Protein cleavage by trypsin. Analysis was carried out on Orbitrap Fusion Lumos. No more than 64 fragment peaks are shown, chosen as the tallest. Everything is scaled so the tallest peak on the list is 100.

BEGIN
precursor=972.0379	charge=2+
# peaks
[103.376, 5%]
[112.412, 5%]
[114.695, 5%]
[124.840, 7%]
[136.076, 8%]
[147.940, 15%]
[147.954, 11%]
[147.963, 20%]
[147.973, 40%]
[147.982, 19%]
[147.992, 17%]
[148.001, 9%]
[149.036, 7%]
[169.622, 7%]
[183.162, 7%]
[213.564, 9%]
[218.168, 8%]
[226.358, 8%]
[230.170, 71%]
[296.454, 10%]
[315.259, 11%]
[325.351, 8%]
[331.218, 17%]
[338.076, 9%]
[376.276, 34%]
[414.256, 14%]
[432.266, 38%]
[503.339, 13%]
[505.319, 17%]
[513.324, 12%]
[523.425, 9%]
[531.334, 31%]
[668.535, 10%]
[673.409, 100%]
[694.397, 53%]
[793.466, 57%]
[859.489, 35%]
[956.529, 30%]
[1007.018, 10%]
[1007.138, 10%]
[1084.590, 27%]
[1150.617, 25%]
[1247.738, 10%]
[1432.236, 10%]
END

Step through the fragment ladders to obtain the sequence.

The neutral mass calculated from the precursor m/z 972.0379 and charge 2+ is 1942.061 Da.

Reading from the C-terminal end, the y series starts at water plus a proton (19.018):
y1 376.276: +357.258 = K(+229.16)
y2 505.319: +129.043 = E
y4 673.409: +168.090 = tentatively A + P, order unknown
y5 859.489: +186.080 = W
y7 1150.617: +291.128 = tentatively Q + Y, order unknown
Step from the final y ion to the whole peptide (MH+): 792.45 = a gap (residues unknown)

The b series is read from the N-terminus and starts from a proton (1.007):
b1 331.218: +330.211 = T with the terminal +229.16
b2 432.266: +101.048 = T
b3 531.334: +99.068 = V
b4 694.397: +163.063 = Y
b5 793.466: +99.069 = V
b6 956.529: +163.063 = Y
b7 1084.590: +128.061 = Q

So far the sequence reads [TMT6plex]-TTVYVYQW(168.090 Da)EK[TMT6plex], with masses in place of the unread parts.

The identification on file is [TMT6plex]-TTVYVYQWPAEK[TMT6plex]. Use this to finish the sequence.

168.090: PA, 168.090 by calculation
The peptide's calculated mass is 1942.061 Da.

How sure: firm
Matched peaks: {"136.076": "immonium Y", "230.170": "whole tag", "331.218": "b1", "376.276": "y1", "414.256": "b2-H2O", "432.266": "b2", "503.339": "a3", "505.319": "y2", "513.324": "b3-H2O", "531.334": "b3", "673.409": "y4", "694.397": "b4", "793.466": "b5", "859.489": "y5", "956.529": "b6", "1084.590": "b7", "1150.617": "y7"}